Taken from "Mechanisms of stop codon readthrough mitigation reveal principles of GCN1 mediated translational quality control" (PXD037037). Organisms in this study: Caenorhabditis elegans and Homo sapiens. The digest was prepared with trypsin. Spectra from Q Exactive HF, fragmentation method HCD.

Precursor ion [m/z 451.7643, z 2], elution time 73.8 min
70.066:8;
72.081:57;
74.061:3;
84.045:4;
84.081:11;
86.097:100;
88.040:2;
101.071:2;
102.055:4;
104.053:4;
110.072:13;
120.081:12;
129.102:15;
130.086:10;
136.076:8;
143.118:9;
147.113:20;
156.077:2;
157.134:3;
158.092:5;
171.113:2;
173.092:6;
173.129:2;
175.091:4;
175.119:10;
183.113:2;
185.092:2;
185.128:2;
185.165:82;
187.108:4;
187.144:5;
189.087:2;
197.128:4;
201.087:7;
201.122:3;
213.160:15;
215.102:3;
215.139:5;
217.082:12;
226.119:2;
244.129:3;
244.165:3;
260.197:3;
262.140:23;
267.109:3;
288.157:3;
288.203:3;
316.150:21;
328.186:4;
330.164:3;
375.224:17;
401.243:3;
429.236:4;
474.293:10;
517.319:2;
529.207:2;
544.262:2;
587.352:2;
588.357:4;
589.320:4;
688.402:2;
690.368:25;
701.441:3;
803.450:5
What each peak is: y1 = 147.11 | y2 = 262.14 | y3 = 375.22 | y4 = 474.29 | y5 = 589.32 | y6 = 690.37 | y7 = 803.45 | b2 = 213.16 | b4 = 429.24 | y1-H2O = 129.10 | y1-NH3 = 130.09 | y2-H2O = 244.13 | a2 = 185.17 | a4 = 401.24 | int DV-CO = 187.11 | int IT-CO = 187.14 | int TD-CO = 189.09 | int IT-H2O = 197.13 | int DV = 215.10 | int IT = 215.14 | int TD = 217.08 | int TDV = 316.15 | int DVL = 328.19 | int ITD = 330.16 | V immonium = 72.08 | T immonium = 74.06 | K-NH3 immonium = 84.08 | L/I immonium = 86.10 | D immonium = 88.04
Suggested sequence: VITDVLDK
Confidence: 0.99
Modifications: none
Formula: C40H71N9O14
Precursor mass error: +2.2 ppm
Explained intensity: 76%
Cleavages seen: 7 of 7
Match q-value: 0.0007
Protein match: Nucleoporin_N domain-containing protein (npp-8, Q95Y15)
Organism: Caenorhabditis elegans
Neutral mass: 901.514 Da
Order not shown by the fragments: none